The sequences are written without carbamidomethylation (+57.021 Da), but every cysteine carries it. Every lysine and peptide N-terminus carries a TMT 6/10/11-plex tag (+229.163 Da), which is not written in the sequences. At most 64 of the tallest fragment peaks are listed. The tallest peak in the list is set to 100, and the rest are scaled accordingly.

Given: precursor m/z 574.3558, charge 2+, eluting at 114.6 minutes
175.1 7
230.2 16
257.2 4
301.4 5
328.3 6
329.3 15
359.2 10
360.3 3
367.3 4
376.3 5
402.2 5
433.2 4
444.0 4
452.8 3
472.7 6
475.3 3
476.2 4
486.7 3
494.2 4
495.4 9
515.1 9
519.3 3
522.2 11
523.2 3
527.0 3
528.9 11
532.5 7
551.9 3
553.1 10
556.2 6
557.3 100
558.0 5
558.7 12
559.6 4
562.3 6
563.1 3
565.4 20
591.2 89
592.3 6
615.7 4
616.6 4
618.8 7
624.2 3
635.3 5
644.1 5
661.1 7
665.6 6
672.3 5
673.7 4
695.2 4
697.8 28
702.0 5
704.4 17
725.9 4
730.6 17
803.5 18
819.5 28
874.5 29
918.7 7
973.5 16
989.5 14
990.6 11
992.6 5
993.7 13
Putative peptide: VFDIVAVR
Reliability: 0.99
Competing matches: nothing close
Modifications: only the fixed ones; Calculated mass: 1146.6964 Da; Matched intensity: 51%; Bonds covered: 7 of 7; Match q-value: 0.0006; Protein: Uncharacterized protein (PAPYR_909, A0ABQ8UX13); Species: Paratrimastix pyriformis; Observed mass: 1146.697 Da; Stretches of unproven order: none
Ion assignments: y5 = 557.3, b3 = 591.2, b6 = 874.5, y7 = 819.5, p-H2O²⁺ = 565.4, b5 = 803.5, b4 = 704.4, b7 = 973.5, b1 = 329.3, y1 = 175.1, b3 isotope = 592.3, y6 = 672.3, b2 = 476.2, y2-NH3 = 257.2

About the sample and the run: This sample is of Paratrimastix pyriformis origin. Conditions of this sample: material: cells; tmt channels: differential centrifugation subcellular fractions (LOPIT). Digestion of the proteins employed trypsin. Mass spectrometer Orbitrap Fusion, fragmentation CID. Fragment masses are of low resolution, good to about 0.5 m/z.